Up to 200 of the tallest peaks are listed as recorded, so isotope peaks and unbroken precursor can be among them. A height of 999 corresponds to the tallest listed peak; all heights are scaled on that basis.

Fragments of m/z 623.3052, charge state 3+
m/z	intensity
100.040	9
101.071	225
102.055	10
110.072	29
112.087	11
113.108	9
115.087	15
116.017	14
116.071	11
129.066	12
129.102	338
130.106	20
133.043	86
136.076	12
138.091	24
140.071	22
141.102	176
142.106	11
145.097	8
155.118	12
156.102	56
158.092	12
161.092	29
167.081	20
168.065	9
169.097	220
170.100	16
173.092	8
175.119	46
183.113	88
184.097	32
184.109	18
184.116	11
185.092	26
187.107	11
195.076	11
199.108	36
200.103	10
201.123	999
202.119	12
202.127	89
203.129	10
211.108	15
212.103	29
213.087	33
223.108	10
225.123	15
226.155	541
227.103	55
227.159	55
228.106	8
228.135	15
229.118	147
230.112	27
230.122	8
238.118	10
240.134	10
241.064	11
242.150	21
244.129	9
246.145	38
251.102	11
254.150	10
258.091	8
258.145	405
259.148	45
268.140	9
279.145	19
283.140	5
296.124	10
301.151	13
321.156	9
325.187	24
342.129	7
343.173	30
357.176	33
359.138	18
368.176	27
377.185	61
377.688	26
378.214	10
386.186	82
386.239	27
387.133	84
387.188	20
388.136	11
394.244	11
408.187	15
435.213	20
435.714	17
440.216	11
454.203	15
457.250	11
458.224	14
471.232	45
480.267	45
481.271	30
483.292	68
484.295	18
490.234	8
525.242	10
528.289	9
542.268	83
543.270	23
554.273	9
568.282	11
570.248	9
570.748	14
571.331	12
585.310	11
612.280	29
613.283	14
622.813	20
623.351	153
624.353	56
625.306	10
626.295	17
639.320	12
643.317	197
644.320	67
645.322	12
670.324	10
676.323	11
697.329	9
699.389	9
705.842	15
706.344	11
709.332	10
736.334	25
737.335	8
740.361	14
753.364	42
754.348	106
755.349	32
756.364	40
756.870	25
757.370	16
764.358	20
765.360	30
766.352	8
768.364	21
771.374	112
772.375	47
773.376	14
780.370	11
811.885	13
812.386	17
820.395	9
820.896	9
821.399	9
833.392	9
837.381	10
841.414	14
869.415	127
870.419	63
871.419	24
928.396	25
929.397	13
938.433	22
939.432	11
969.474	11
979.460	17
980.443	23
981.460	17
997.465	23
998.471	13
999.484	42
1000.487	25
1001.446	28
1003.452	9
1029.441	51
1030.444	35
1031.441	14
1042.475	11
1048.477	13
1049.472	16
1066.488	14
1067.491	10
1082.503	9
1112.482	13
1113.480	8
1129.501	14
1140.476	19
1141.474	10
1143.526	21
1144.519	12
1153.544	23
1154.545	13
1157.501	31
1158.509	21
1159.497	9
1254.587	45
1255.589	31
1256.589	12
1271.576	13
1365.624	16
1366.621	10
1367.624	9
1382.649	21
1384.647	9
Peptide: DLQTAQRADPEC(cam)PKPAA
Probability correct: 0.99
Also possible: none close
PTMs: carbamidomethylation on C12
Formula: C77H126N24O28S
Calculated monoisotopic mass: 1866.8894 Da
Mass error: +2.3 ppm
Cleavages seen: 10 of 16
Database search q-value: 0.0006
Protein match: Complement C3 (C3, A0A9L0RG95)
Position in protein: 723-739
Protein's organism: Equus caballus
Cleavage: one end was not made by the enzyme
Residues the ladder does not order: D1-L2, Q6-D9, P10-E11
Explained peaks: {"101.071": "Imm-Q", "102.055": "Imm-E", "112.087": "Imm-R-NH3", "133.043": "Imm-C(cam)", "161.092": "y2", "201.123": "a2", "202.127": "a2 13C", "203.129": "a2 13C2", "211.108": "b2-H2O", "229.118": "b2", "230.122": "b2 13C", "240.134": "y3-H2O", "242.150": "y5 2+", "258.145": "y3", "259.148": "y3 13C", "283.140": "internal QTA-H2O", "301.151": "internal QTA", "342.129": "internal DPE", "343.173": "internal RAD", "357.176": "b3", "386.186": "internal C(cam)PK", "386.239": "y4", "387.133": "internal PEC(cam)", "387.188": "internal C(cam)PK 13C", "388.136": "internal PEC(cam) 13C", "394.244": "internal PKPA", "435.213": "y8 2+", "435.714": "y8 2+ 13C", "440.216": "b4-H2O", "457.250": "internal TAQR", "458.224": "b4", "471.232": "internal QRAD", "483.292": "y5", "484.295": "y5 13C", "612.280": "internal PEC(cam)PK", "613.283": "internal PEC(cam)PK 13C", "626.295": "y6-NH3", "643.317": "y6", "644.320": "y6 13C", "645.322": "y6 13C2", "670.324": "y12 2+", "697.329": "y13-NH3 2+", "705.842": "y13 2+", "706.344": "y13 2+ 13C", "709.332": "internal PEC(cam)PKP", "754.348": "y7-H2O", "755.349": "y7-H2O 13C", "756.364": "y14 2+", "756.870": "y14 2+ 13C", "757.370": "y14 2+ 13C2", "811.885": "y15-NH3 2+", "812.386": "y15-NH3 2+ 13C", "820.395": "y15 2+", "820.896": "y15 2+ 13C", "821.399": "y15 2+ 13C2", "869.415": "y8", "870.419": "y8 13C", "871.419": "y8 13C2", "999.484": "b9", "1000.487": "b9 13C"}

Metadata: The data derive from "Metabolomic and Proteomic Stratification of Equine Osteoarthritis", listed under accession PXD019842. The sample was obtained from Equus caballus. The peptides come from proteins digested with trypsin. Recorded on Q Exactive.